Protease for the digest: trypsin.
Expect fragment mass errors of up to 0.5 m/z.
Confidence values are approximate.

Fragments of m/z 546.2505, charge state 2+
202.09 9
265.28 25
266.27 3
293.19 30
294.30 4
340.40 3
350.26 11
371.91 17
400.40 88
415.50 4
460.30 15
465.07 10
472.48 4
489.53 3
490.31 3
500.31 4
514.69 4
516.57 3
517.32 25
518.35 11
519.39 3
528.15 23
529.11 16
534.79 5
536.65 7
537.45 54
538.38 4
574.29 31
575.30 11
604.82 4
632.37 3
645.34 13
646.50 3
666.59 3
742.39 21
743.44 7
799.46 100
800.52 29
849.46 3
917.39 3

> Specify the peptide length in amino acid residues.
Length: 11 residues.

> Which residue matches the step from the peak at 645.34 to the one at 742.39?
Between the peaks lies a gap of 97.05, matching proline (P), for which the residue mass is 97.05.

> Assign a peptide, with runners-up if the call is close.
YEGPAGGPGMR
Match confidence: confident
Alternative assignments: none close

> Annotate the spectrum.
y4 = 460.30, y5 = 517.32, y6 = 574.29, y7 = 645.34, y8 = 742.39, y8(2+) = 371.91, y9 = 799.46, y9(2+) = 400.40, y10(2+) = 465.07, b2 = 293.19, b3 = 350.26, b7 = 632.37, b10 = 917.39, a2 = 265.28, precursor-H2O(2+) = 537.45, y7 13C = 646.50, y8 13C = 743.44, y9 13C = 800.52